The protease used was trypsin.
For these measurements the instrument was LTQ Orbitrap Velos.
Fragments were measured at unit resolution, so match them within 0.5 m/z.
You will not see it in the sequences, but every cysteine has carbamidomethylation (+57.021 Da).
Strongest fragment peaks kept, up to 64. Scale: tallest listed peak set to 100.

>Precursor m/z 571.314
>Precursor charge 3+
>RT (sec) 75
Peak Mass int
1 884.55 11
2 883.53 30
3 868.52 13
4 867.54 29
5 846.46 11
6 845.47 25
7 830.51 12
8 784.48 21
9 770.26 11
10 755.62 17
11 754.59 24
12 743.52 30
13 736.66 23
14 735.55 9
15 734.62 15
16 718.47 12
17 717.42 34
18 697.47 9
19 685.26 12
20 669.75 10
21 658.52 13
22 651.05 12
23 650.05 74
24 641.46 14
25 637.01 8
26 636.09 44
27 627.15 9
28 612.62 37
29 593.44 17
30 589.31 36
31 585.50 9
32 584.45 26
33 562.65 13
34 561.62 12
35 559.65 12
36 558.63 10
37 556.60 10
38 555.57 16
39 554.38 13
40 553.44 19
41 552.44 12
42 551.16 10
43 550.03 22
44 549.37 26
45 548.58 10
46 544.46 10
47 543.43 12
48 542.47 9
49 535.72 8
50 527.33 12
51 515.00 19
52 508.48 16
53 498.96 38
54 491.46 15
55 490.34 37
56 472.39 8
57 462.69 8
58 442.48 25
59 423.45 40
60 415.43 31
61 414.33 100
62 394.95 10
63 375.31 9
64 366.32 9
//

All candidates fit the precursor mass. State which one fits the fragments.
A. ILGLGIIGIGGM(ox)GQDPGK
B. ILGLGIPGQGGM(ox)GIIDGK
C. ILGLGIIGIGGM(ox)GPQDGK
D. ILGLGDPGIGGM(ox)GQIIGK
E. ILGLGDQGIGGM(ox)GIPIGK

Best fit: E

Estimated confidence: 0.99
Peaks accounted for: 414.33 y4+, 650.05 b14++, 423.45 y9++, 415.43 y4+ iso1, 743.52 y16++, 867.54 b9+, 584.45 y6+, 845.47 y9+, 593.44 b13++, 508.48 y11++, 658.52 y14++, 868.52 b9+ iso1, 527.33 y5+, 846.46 y9+ iso1, 585.50 y6+ iso1, 697.47 b7+, 462.69 b10++